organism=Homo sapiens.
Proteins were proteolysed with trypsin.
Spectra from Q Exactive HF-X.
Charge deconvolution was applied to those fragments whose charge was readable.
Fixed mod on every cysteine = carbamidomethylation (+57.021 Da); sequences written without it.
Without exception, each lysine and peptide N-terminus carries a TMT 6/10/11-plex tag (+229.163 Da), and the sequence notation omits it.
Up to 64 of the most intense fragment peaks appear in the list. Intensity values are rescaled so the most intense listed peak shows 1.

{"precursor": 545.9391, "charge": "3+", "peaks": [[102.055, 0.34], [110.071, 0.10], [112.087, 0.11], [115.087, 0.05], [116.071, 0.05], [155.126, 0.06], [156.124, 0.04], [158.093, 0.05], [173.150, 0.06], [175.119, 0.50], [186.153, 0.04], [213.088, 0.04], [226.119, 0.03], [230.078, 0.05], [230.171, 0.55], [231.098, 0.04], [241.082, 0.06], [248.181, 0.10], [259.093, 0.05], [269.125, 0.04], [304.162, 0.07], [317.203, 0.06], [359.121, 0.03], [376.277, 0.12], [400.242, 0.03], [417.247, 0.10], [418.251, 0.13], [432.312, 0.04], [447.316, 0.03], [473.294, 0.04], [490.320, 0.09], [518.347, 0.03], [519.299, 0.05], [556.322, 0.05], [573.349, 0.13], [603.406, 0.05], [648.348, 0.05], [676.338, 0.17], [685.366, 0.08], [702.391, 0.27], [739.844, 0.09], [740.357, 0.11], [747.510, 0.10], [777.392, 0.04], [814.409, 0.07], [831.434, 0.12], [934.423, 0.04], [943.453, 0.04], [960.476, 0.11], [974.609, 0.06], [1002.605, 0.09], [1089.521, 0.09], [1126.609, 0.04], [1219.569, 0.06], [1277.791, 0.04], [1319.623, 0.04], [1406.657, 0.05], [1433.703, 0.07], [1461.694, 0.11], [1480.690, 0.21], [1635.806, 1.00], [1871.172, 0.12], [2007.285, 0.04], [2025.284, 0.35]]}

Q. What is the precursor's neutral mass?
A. 1634.795 Da = 3 × (m/z − 1.00728).

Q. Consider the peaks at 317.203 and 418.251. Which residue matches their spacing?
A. A residue mass of 101.048, that of threonine (T), matches the observed gap of 101.048.

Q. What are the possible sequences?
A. STEEEEERLER, 99%

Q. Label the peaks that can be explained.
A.
102.055 Imm-E
112.087 Imm-R-NH3
158.093 y1-NH3
175.119 y1
230.171 whole tag
304.162 y2
317.203 b1
400.242 b2-H2O
417.247 y3
418.251 b2
519.299 a3
556.322 y4-NH3
573.349 y4
676.338 b4
685.366 y5-NH3
702.391 y5
814.409 y6-NH3
831.434 y6
934.423 b6
943.453 y7-NH3
960.476 y7
1089.521 y8
1219.569 b8
1319.623 y10
1433.703 a10
1461.694 b10
1635.806 precursor